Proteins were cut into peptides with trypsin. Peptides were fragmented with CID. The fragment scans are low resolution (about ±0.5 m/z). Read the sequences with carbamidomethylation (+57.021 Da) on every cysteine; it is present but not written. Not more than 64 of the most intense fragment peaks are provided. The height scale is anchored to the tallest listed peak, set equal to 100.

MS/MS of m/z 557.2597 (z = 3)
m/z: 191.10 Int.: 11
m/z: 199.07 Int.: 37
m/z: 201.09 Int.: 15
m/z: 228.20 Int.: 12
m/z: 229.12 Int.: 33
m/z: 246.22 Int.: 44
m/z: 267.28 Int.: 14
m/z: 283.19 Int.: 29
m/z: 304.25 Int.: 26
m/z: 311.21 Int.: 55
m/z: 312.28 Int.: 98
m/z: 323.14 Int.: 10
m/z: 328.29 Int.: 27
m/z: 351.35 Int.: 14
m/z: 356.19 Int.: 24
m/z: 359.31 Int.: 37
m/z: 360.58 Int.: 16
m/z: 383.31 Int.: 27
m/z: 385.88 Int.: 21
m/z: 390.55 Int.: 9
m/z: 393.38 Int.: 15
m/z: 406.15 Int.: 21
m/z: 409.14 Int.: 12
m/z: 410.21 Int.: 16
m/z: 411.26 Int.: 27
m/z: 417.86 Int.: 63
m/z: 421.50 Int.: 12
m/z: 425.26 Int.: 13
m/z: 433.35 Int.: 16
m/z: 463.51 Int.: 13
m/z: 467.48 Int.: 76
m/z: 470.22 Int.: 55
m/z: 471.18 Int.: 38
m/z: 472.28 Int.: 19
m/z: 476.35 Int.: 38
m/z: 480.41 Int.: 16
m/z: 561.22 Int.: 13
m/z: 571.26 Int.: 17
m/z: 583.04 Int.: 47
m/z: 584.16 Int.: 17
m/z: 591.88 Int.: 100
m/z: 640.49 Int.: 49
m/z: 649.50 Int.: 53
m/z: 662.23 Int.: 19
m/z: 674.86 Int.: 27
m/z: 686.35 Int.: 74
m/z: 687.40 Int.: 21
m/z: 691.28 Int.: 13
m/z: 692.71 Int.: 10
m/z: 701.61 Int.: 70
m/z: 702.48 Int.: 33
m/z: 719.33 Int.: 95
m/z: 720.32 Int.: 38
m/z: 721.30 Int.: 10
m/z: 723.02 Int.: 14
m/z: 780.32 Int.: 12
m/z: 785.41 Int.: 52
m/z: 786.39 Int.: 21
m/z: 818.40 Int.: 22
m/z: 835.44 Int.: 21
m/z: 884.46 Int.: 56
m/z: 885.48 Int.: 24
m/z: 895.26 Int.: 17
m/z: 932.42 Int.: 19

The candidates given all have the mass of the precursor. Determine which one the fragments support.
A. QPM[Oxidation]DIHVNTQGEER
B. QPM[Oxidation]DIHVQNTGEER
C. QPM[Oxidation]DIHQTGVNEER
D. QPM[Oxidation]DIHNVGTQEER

Final answer: D, QPM[Oxidation]DIHNVGTQEER. Count of matched b and y ions: 9 for A, 6 for B, 6 for C and 12 for D.

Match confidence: confident, 99%
Ion assignments:
ion	m/z
y2	304.25
y4	561.22
y5	662.23
y6	719.33
y7	818.40
y8	932.42
y10^2+	591.88
y11^2+	649.50
y12^2+	723.02
b8^2+	476.35
b3-NH3	356.19
b4-H2O	470.22
y3 or y11^3+	433.35
y6 M+1	720.32